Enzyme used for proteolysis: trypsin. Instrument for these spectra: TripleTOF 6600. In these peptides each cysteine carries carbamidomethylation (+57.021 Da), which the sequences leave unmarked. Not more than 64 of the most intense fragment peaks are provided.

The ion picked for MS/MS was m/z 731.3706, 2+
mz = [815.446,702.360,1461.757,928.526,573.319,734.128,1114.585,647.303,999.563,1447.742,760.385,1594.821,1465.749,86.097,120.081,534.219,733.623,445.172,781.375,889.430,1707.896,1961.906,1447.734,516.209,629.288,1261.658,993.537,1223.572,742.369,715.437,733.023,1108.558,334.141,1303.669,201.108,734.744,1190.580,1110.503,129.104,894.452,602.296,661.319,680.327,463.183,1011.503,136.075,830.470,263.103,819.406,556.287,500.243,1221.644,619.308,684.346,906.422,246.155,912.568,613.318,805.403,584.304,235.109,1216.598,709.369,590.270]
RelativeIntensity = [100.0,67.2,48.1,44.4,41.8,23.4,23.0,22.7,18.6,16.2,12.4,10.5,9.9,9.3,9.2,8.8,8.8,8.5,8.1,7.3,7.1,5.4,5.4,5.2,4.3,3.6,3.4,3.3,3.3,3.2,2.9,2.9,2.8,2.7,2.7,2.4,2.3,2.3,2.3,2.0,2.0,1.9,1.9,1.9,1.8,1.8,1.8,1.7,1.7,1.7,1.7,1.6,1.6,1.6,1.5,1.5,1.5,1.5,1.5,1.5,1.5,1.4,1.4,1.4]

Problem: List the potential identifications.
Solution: EAFDALIEPMVAR
Match confidence: very high, 99%

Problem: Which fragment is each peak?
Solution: 815.446 [y7], 702.360 [y6], 928.526 [y8], 573.319 [y5], 1114.585 [y10], 647.303 [b6], 999.563 [y9], 760.385 [b7], 86.097 [imm L/I], 120.081 [imm F], 534.219 [b5], 445.172 [b4-H2O], 889.430 [b8], 516.209 [b5-H2O], 629.288 [b6-H2O], 1261.658 [y11], 742.369 [b7-H2O], 334.141 [internal-AFD], 463.183 [b4], 263.103 [internal-FD], 556.287 [y5-NH3], 619.308 [a6], 684.346 [y6-H2O], 246.155 [y2], 235.109 [internal-FD-CO], 1216.598 [b11]

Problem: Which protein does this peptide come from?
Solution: Chaperone protein HscA homolog (hscA, Q3K7A9), residues 298 to 310.

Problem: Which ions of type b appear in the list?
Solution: b4, b5, b6, b7, b8 and b11.

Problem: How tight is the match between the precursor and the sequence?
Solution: m/z calculated: 731.3740. Resulting error: -4.6 ppm.